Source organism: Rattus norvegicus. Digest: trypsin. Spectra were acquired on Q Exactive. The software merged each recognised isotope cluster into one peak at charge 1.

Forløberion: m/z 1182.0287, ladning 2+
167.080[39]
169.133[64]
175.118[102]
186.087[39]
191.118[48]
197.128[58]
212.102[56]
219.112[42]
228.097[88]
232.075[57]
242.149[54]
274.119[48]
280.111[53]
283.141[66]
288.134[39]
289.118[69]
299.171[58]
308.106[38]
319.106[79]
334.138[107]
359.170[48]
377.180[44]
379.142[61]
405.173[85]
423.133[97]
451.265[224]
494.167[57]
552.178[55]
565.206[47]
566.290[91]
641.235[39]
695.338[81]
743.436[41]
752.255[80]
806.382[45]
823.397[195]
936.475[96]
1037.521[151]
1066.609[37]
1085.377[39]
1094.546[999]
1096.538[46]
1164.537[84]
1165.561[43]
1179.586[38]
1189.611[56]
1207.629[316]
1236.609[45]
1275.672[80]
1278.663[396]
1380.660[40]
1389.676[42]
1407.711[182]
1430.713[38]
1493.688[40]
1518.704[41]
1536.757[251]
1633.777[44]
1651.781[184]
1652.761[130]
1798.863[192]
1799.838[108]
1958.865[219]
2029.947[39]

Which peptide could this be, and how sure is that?
  N[+0.9840]AFAC[+57.0215]FDEEAIGTIQEDYLR 90%

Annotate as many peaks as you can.
| m/z | ion |
|---|---|
| 175.118 | y1 |
| 451.265 | y3 |
| 566.290 | y4 |
| 695.338 | y5 |
| 823.397 | y6 |
| 936.475 | y7 |
| 1037.521 | y8 |
| 1094.546 | y9 |
| 1207.629 | y10 |
| 1278.663 | y11 |
| 1407.711 | y12 |
| 1536.757 | y13 |
| 1651.781 | y14 |
| 1798.863 | y15 |
| 1958.865 | y16 |
| 2029.947 | y17 |
| 334.138 | b3 |
| 405.173 | b4 |
| 565.206 | b5 |
| 1085.377 | b9 |
| 1189.611 | y10-H2O |
| 1389.676 | y12-H2O |
| 1633.777 | y14-H2O |
| 377.180 | a4 |
| 191.118 | int AF-CO |
| 219.112 | int AF |
| 232.075 | int AC[+57.0215] |
| 242.149 | int IQ |
| 280.111 | int C[+57.0215]F-CO |
| 308.106 | int C[+57.0215]F |
| 379.142 | int FAC[+57.0215] |
| 423.133 | int C[+57.0215]FD |
| 494.167 | int AC[+57.0215]FD |
| 552.178 | int C[+57.0215]FDE |

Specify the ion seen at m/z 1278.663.
You are looking at y11 at m/z 1278.663, which corresponds to the last 11 residues (AIGTIQEDYLR), charge 1+.

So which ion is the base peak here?
m/z 1094.546 corresponds to y9, i.e. the last 9 residues (GTIQEDYLR), charge 1+.

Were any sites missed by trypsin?
No, none.